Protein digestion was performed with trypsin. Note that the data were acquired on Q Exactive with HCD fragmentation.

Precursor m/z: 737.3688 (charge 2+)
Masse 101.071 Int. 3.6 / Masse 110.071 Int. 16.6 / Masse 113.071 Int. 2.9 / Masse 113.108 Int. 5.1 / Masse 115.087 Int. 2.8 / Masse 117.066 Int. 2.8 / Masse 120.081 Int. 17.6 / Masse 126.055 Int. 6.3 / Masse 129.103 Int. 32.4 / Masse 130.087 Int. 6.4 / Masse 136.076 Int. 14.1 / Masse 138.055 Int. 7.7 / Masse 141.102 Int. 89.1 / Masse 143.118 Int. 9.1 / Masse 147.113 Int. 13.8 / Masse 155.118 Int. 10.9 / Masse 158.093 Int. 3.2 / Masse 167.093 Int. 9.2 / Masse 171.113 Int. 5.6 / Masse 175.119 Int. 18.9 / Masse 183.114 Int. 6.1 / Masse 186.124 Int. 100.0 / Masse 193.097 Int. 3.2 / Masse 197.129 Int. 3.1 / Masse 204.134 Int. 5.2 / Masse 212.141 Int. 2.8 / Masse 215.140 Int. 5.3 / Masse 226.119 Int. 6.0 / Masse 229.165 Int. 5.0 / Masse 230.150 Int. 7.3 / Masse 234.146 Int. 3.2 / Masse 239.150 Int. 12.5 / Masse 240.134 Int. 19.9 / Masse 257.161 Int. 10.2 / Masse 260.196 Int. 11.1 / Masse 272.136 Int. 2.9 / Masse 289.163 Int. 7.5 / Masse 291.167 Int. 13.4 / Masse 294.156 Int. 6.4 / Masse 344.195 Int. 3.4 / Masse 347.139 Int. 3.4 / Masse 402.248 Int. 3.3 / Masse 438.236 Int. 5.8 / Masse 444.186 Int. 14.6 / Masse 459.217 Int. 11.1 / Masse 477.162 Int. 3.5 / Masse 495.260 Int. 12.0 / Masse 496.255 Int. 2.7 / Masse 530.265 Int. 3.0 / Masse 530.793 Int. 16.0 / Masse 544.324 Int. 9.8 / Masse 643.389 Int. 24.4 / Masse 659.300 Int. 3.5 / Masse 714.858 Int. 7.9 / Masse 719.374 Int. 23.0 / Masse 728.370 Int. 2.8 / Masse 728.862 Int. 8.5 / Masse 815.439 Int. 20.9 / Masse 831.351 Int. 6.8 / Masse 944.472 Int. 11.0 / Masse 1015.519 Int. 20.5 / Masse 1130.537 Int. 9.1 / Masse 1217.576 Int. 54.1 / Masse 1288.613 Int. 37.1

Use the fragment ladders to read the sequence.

Precursor: m/z 737.3688; charge: 2+; neutral mass: 1472.723 Da.

Reading the y ions from the C-terminus, with water plus a proton (19.018) as the start:
y1 175.119: +156.101 = R
y2 289.163: +114.044 = N
y3 402.248: +113.085 = L/I
y5 544.324: +142.076 = a mass that would fit A + A
y6 643.389: +99.065 = V
y8 815.439: +172.050 = a gap consistent with D + G
y9 944.472: +129.033 = E
y10 1015.519: +71.047 = A
y11 1130.537: +115.018 = D
y12 1217.576: +87.039 = S
y13 1288.613: +71.037 = A
The last y ion falls 185.12 short of MH+, which corresponds to K with the terminal +57.02

b ions read from the N-terminal end; the starting point is a proton (1.007):
b1 186.124: +185.117 = K with the terminal +57.02
b2 257.161: +71.037 = A
b3 344.195: +87.034 = S
b4 459.217: +115.022 = D
b5 530.265: +71.048 = A
b6 659.300: +129.035 = E
b8 831.351: +172.051 = a gap consistent with D + G

Sequence with mass gaps: (cam)-KASDAE[172.051]V[142.076]LNR. L = Leu or Ile.

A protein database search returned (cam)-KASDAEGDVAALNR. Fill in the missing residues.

172.051: GD, 172.048 by calculation
142.076: AA, 142.074 by calculation
The peptide's calculated mass is 1472.722 Da.

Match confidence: fairly high
Assignments: 143.118 VA-CO internal, 158.093 y1-NH3, 171.113 VA internal, 175.119 y1, 186.124 b1, 229.165 a2, 239.150 b2-H2O, 240.134 b2-NH3, 257.161 b2, 272.136 y2-NH3, 289.163 y2, 344.195 b3, 402.248 y3, 459.217 b4, 530.265 b5, 544.324 y5, 643.389 y6, 659.300 b6, 728.370 p-H2O^2+, 728.862 p-NH3^2+, 815.439 y8, 831.351 b8, 944.472 y9, 1015.519 y10, 1130.537 y11, 1217.576 y12, 1288.613 y13